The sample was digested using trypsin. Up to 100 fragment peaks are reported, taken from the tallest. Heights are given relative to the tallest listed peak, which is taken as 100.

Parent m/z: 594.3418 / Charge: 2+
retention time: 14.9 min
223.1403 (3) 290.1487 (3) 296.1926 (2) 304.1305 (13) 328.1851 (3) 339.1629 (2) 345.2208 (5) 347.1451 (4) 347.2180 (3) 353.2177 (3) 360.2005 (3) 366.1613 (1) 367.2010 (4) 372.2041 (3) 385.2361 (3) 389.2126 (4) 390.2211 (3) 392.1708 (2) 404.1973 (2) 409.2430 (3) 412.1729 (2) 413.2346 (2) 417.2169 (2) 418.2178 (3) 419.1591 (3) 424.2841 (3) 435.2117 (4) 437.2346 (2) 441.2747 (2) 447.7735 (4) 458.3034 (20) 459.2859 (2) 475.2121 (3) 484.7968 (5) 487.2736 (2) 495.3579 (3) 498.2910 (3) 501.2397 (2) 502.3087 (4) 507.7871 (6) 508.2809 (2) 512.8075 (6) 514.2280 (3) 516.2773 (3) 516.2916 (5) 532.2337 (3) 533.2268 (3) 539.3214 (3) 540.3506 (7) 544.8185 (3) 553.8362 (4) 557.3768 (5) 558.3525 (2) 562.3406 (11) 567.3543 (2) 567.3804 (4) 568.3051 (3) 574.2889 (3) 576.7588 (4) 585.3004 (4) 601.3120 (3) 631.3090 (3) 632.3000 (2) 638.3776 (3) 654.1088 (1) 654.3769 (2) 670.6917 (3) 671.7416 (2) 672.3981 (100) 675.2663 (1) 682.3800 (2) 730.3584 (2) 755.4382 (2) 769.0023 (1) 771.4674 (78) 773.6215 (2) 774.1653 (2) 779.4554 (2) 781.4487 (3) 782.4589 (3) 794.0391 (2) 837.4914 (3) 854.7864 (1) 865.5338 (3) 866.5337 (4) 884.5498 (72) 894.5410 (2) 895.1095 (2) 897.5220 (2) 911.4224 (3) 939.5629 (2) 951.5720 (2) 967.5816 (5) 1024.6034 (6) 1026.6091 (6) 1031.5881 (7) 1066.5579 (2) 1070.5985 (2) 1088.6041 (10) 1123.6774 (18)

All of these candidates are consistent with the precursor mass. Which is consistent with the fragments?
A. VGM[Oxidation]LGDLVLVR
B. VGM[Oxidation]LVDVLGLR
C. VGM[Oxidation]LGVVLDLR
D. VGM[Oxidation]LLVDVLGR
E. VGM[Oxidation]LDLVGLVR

It's B: VGM[Oxidation]LVDVLGLR. Match counts for b and y ions: 8 for A, 12 for B, 8 for C, 9 for D and 9 for E.

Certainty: near certain, 99%
Peak annotations:
304.1305  b3
328.1851  y6-NH3(2+)
345.2208  y3
353.2177  b4-CH4SO
417.2169  b4
441.2747  y4-NH3
458.3034  y4
507.7871  y9-NH3(2+)
516.2916  b5
540.3506  y5-NH3
557.3768  y5
562.3406  precursor-CH4SO(2+)
631.3090  b6
654.3769  y6-H2O
672.3981  y6
771.4674  y7
866.5337  y8-H2O
884.5498  y8
967.5816  y9-CH4SO
1024.6034  y10-CH4SO
1031.5881  y9
1070.5985  y10-H2O
1088.6041  y10